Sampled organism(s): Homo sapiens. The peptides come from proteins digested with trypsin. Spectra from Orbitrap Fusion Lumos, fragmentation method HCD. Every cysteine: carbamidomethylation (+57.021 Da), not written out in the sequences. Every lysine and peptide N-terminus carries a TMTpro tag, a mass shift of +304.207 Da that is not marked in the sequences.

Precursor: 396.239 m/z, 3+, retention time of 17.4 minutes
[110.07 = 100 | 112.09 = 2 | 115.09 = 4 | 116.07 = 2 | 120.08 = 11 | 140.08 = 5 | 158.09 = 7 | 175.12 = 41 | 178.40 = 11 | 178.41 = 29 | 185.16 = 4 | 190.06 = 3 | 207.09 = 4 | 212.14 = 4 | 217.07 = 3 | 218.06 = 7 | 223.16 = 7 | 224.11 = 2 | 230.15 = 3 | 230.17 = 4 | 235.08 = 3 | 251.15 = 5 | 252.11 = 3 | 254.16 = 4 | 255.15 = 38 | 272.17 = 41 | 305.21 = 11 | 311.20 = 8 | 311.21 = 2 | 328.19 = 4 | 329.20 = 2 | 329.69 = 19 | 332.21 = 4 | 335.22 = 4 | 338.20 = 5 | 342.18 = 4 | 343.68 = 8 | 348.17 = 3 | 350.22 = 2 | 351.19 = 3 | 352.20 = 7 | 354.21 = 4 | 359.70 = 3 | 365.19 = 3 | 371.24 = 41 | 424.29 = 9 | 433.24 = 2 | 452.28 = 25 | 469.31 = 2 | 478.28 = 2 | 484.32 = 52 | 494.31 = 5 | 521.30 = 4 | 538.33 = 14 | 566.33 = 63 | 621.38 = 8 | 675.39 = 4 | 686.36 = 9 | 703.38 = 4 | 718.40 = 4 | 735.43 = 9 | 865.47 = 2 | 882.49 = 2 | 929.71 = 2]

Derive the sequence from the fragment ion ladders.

The precursor's neutral mass is 1185.695 Da, given m/z 396.239 and charge 3+.

Beginning at water plus a proton (19.018), read the y ions from the C-terminus:
y1 175.12: +156.10 = R
y2 272.17: +97.05 = P
y3 371.24: +99.07 = V
y4 484.32: +113.08 = L/I
y5 621.38: +137.06 = H
y6 735.43: +114.05 = N
Subtract the last y ion from the whole peptide (MH+): 451.27 = F with the terminal +304.21

The b ladder begins at 1.007 (a proton) and is read from the N-terminus:
b1 452.28: +451.27 = F with the terminal +304.21
b2 566.33: +114.05 = N
b3 703.38: +137.05 = H

Answer: the peptide is FNHLVPR, with calculated mass 1185.694 Da. The ladders do not distinguish L from I.

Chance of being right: 0.99
Peak annotations: 110.07 = immonium H; 566.33 = b2+; 484.32 = y4+; 371.24 = y3+; 175.12 = y1+; 272.17 = y2+; 255.15 = y2-NH3+; 452.28 = b1+; 538.33 = a2+; 120.08 = immonium F; 305.21 = tag ion; 424.29 = a1+; 735.43 = y6+; 686.36 = b3-NH3+; 311.20 = y5++; 621.38 = y5+; 343.68 = b3-NH3++; 158.09 = y1-NH3+; 223.16 = HL-CO internal; 352.20 = b3++; 251.15 = HL internal; 354.21 = y3-NH3+; 703.38 = b3+; 718.40 = y6-NH3+; 675.39 = a3+; 254.16 = y2-H2O+; 252.11 = NH internal; 365.19 = NHL internal; 359.70 = y6-NH3++; 112.09 = immonium R-NH3; 224.11 = NH-CO internal; 350.22 = HLV internal